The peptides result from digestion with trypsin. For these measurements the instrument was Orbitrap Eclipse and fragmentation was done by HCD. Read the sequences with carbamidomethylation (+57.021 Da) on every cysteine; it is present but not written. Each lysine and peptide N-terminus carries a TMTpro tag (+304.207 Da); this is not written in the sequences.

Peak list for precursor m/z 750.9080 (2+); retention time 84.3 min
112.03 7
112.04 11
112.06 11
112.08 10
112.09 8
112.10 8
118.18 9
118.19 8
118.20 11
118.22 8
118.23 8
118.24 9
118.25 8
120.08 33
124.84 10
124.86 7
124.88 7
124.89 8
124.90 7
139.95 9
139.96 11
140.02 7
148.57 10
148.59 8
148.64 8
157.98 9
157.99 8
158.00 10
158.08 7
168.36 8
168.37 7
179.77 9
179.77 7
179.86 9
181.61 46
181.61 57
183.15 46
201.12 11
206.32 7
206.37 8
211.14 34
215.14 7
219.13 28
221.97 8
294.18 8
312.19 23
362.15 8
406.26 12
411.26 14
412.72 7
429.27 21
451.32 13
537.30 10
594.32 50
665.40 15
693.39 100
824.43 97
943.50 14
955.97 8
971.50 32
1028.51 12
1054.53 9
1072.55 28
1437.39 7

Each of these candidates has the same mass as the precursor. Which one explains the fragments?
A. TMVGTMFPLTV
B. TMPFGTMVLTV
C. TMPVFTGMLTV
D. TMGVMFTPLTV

D fits best. Counting the matched b and y ions gives 6 for A, 3 for B, 3 for C and 9 for D.

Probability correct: 99%
Interpreted peaks: 693.39 is b4 | 824.43 is b5 | 594.32 is b3 | 183.15 is int(PL-CO) | 211.14 is int(PL) | 120.08 is imm F | 971.50 is b6 | 1072.55 is b7 | 219.13 is y2 | 312.19 is int(TPL) | 429.27 is y4 | 665.40 is a4 | 411.26 is y4-H2O | 943.50 is a6 | 406.26 is b1 | 201.12 is y2-H2O | 537.30 is b2 | 1054.53 is b7-H2O | 294.18 is int(TPL-H2O) | 215.14 is int(LT)